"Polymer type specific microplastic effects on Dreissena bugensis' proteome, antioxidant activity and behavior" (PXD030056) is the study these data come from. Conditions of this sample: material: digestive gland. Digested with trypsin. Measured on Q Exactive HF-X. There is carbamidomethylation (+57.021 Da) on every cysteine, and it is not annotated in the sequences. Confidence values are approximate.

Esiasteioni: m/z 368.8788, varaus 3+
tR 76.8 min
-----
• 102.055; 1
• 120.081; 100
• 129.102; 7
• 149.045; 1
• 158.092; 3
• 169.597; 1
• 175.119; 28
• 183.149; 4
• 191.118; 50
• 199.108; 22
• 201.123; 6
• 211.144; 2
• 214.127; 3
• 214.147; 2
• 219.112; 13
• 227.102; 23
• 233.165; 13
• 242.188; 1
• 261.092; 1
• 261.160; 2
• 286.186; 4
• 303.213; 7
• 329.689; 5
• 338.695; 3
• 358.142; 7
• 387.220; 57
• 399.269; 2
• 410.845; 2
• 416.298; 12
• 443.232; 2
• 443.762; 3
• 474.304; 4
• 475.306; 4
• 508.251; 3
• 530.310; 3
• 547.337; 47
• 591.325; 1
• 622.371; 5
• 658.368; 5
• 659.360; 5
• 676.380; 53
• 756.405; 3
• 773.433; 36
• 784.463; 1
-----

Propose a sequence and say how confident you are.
{"AFLPEMIKR": 0.99}

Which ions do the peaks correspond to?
[(102.055, "imm(E)"), (120.081, "imm(F)"), (158.092, "y1-NH3"), (175.119, "y1"), (183.149, "internal LP-CO"), (191.118, "a2"), (199.108, "internal PE-CO"), (211.144, "internal LP"), (219.112, "b2"), (227.102, "internal PE"), (233.165, "internal FL-CO"), (242.188, "internal IK"), (261.092, "internal EM"), (261.160, "internal FL"), (286.186, "y2-NH3"), (303.213, "y2"), (329.689, "y5-H2O^2"), (338.695, "y5^2"), (358.142, "internal PEM"), (387.220, "y6^2"), (399.269, "y3-NH3"), (416.298, "y3"), (443.762, "y7^2"), (530.310, "y4-NH3"), (547.337, "y4"), (658.368, "y5-H2O"), (659.360, "y5-NH3"), (676.380, "y5"), (756.405, "y6-NH3"), (773.433, "y6")]

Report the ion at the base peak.
Ion: imm(F). m/z: 120.081. Corresponds to the immonium ion of phenylalanine.

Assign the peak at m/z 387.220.
The annotation at m/z 387.220 is y6^2, which stands for the last 6 residues (PEMIKR), charge 2+.

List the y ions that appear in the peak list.
y1, y2, y3, y4, y5, y6 and y7.